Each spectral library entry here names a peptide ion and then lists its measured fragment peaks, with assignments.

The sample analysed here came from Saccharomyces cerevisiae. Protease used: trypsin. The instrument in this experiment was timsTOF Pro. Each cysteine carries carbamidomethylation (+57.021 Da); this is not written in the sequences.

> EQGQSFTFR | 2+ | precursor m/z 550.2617
```text
223.075 : 9
243.106 : 5
257.075 : 4
263.084 : 5
295.179 : 6
296.168 : 9
297.122 : 12 b3-H2O
312.150 : 4
313.188 : 8
314.141 : 8
314.149 : 5
322.183 : 13 y2
360.190 : 10
375.169 : 4
394.220 : 6
406.208 : 4 y3-NH3
412.712 : 5
423.224 : 5
426.274 : 6
430.204 : 4
450.224 : 5
457.737 : 4
468.224 : 5
479.222 : 4
485.744 : 6 y8++
491.220 : 5
512.209 : 9 b5-H2O
525.275 : 4
527.281 : 10
531.778 : 6
532.748 : 5
532.770 : 6
541.237 : 8
541.760 : 8
561.296 : 10
570.299 : 22 y4
592.261 : 4
639.326 : 9 y5-H2O
645.399 : 5
650.277 : 5
657.333 : 66 y5
660.877 : 4
664.367 : 8
674.380 : 17
730.405 : 11
739.326 : 8
740.390 : 5
745.469 : 5
769.450 : 7
786.396 : 4
787.462 : 9
824.385 : 17
825.399 : 19
826.391 : 18
828.435 : 7
842.411 : 53 y7
842.434 : 5
847.472 : 5
856.467 : 8
858.500 : 32
953.544 : 7
1046.463 : 13
1081.627 : 100
1099.650 : 72
```
How sure: 0.99